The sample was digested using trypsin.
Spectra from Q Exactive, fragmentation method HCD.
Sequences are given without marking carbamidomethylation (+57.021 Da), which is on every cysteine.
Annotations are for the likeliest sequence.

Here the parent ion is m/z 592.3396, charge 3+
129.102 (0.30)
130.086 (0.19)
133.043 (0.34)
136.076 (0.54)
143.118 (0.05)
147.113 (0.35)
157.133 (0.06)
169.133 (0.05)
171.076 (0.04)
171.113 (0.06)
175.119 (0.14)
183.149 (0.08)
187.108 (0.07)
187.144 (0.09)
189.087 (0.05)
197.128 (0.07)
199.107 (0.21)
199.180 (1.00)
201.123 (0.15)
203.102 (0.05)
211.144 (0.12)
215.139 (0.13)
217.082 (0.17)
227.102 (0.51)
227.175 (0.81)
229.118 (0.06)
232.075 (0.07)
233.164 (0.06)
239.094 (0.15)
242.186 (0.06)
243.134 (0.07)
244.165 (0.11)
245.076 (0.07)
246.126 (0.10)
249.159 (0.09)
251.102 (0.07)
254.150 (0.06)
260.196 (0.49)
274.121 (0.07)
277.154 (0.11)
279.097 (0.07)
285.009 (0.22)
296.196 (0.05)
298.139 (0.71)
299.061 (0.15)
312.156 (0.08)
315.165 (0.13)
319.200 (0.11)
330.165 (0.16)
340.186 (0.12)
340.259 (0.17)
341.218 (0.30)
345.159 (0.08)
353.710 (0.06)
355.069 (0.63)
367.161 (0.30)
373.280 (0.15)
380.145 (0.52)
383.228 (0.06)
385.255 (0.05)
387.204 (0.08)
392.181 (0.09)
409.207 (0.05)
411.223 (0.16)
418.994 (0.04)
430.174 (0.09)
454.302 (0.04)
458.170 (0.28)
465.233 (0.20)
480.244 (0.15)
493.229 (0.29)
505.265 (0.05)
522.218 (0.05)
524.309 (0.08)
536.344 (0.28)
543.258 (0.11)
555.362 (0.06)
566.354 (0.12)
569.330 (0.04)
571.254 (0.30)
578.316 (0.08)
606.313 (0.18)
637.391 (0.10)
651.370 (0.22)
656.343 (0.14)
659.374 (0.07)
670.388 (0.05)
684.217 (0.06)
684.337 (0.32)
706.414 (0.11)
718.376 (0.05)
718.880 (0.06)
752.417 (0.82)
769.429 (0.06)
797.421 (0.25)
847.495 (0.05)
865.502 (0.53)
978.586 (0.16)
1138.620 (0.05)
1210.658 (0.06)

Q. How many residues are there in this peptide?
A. It has 15 residues.

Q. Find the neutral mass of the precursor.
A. 1773.997 Da, calculated as (m/z − 1.00728) × 3.

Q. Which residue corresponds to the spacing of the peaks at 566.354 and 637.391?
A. Peak-to-peak difference 71.037; matches alanine (A), residue mass 71.037.

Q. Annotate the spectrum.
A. 147.113 is y1; 260.196 is y2; 373.280 is y3; 187.144 is y3²⁺; 536.344 is y4; 651.370 is y5; 752.417 is y6; 865.502 is y7; 978.586 is y8; 1138.620 is y9; 718.376 is y12²⁺; 227.175 is b2; 340.259 is b3; 566.354 is b5; 637.391 is b6; 797.421 is b7; 129.102 is y1-H2O; 130.086 is y1-NH3; 242.186 is y2-H2O; 847.495 is y7-H2O; 199.180 is a2; 769.429 is a7; 298.139 is internal PEA; 312.156 is internal LTD-H2O; 330.165 is internal LTD; 340.186 is internal LPE; 345.159 is internal ACI; 380.145 is internal TDY; 387.204 is internal CIL; 392.181 is internal DYI; 411.223 is internal LPEA; 458.170 is internal PEAC; 493.229 is internal LTDY; 505.265 is internal DYIL; 571.254 is internal PEACI; 684.337 is internal PEACIL; 133.043 is Imm-C(cam); 136.076 is Imm-Y; 718.880 is y12²⁺ 13C

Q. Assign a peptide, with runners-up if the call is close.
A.
#1 IILPEACILTDYILK, probability 99%

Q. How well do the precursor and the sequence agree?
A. The mass error is +1.1 ppm, as the calculated m/z is 592.3390.

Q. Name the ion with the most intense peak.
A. m/z 199.180 is a2: the first 2 residues (II), charge 1+, minus CO.

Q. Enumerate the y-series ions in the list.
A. y1, y2, y3, y4, y5, y6, y7, y8, y9 and y12.

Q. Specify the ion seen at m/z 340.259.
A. The peak at m/z 340.259 is b3: the first 3 residues (IIL), charge 1+.